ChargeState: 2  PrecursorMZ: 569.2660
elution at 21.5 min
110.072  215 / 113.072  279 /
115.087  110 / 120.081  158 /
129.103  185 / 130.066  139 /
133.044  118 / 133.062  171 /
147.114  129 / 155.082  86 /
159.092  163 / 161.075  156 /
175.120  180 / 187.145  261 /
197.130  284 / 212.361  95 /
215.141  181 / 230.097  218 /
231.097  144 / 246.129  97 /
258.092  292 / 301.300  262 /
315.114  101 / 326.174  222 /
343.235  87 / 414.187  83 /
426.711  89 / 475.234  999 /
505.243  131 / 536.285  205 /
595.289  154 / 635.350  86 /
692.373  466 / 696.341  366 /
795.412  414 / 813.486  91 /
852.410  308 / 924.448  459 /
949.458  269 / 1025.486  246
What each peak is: 175.120 is y1 | 536.285 is y4 | 635.350 is y5 | 692.373 is y6 | 852.410 is y7 | 426.711 is y7++ | 949.458 is y8 | 475.234 is y8++ | 161.075 is a2 | 315.114 is internal PC[Carbamidomethyl]G | 133.044 is imm. C(cam)
Match: GMPC[Carbamidomethyl]GVYTPR (prob. 99%)
Elemental formula: C48H76N14O14S2
Calculated mass: 1136.5107 Da
Explained intensity: 34%
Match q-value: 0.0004
Protein match: Insulin-like growth factor-binding protein 4 (IGFBP4, P22692)
Taxon: Homo sapiens
Observed mass: 1136.517 Da
Stretches of unproven order: G1-M2, Y7-P9

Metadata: Sample from Homo sapiens. Experimental condition: material: explant culture medium; clinical group: normal (Collins grade 0-1); treatment: no treatment; time: pooled medium days 3-21; medium: low-glucose phenol red-free DMEM. Proteins were cut into peptides with trypsin. Acquisition: HCD on Q Exactive HF-X.